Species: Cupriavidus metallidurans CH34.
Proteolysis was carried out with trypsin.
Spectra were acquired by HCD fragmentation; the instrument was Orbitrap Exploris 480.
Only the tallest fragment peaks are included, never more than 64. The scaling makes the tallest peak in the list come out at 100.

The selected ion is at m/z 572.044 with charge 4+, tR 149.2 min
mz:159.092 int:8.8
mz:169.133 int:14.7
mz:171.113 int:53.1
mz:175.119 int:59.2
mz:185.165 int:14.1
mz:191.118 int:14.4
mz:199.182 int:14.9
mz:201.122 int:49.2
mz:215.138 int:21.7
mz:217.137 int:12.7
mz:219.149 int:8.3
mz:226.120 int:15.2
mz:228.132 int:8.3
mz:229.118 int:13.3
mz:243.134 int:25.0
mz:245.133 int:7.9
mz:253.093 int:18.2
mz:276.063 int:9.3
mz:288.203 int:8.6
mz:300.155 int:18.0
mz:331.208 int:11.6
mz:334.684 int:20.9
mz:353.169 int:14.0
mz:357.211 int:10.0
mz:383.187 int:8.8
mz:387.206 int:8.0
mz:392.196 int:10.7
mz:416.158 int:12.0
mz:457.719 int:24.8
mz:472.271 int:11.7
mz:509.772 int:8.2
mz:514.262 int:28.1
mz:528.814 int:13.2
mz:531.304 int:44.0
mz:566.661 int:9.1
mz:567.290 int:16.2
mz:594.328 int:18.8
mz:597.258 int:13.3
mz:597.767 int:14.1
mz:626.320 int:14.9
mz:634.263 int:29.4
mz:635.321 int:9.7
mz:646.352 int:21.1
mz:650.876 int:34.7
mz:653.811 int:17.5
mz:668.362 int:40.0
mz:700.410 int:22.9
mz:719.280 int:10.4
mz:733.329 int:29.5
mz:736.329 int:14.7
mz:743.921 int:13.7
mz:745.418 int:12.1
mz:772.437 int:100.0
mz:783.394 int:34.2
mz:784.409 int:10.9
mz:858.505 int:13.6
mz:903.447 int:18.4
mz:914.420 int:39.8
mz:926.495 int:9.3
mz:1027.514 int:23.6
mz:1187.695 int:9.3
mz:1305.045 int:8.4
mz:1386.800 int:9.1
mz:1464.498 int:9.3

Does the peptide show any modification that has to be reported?
No reportable modification.

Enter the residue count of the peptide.
The peptide is 19 residues long.

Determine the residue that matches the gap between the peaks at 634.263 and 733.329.
The difference is 99.066, which corresponds to valine (V), residue mass 99.068.

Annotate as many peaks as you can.
  175.119 y1 +R
  288.203 y2 +I
  531.304 y4 +GW
  668.362 y5 +H
  334.684 y5^2
  783.394 y6 +D
  392.196 y6^2
  914.420 y7 +M
  457.719 y7^2
  1027.514 y8 +L
  514.262 y8^2
  635.321 y10^2 +EL
  634.263 b5
  733.329 b6 +V
  903.447 b8 +LG
  626.320 y10-18^2
  191.118 a2
  300.155 int(GLE)
  416.158 int(YHD)
  159.092 W immonium

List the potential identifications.
AFYHDVLGLELLMDHGWIR
Estimated confidence: 0.99

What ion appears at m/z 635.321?
It is y10^2 at m/z 635.321: the last 10 residues (ELLMDHGWIR), charge 2+.

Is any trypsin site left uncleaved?
No missed sites.